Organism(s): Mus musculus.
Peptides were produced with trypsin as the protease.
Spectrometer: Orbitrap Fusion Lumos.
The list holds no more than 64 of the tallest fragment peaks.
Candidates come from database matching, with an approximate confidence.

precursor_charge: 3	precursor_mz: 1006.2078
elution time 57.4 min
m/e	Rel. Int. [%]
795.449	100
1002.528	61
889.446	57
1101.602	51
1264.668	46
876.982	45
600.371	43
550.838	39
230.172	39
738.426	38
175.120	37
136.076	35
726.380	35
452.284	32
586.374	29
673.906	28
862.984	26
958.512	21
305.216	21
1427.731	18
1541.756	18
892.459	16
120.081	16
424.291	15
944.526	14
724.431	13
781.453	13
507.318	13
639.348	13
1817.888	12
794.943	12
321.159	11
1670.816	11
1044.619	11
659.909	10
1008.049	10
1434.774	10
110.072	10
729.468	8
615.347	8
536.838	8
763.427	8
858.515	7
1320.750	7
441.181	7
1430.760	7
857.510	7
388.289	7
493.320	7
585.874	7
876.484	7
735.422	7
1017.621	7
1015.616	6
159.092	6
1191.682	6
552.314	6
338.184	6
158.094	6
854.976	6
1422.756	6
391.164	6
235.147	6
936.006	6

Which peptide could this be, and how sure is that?
[TMTpro]-FK[TMTpro]ESVFENYYVIYSSTLYR (near certain)

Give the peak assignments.
795.449 (b8++) | 1002.528 (y8+) | 889.446 (y7+) | 1101.602 (y9+) | 1264.668 (y10+) | 876.982 (b9++) | 600.371 (b5++) | 550.838 (b4++) | 738.426 (b7++) | 175.120 (y1+) | 136.076 (immonium Y) | 726.380 (y6+) | 452.284 (b1+) | 673.906 (b6++) | 958.512 (b10++) | 305.216 (cleaved tag) | 1427.731 (y11+) | 1541.756 (y12+) | 120.081 (immonium F) | 424.291 (a1+) | 507.318 (b3++) | 639.348 (y5+) | 1817.888 (y14+) | 321.159 (y2-NH3+) | 1670.816 (y13+) | 1008.049 (b11++) | 441.181 (int NYY) | 552.314 (y4+) | 338.184 (y2+) | 158.094 (y1-NH3+) | 391.164 (int FEN)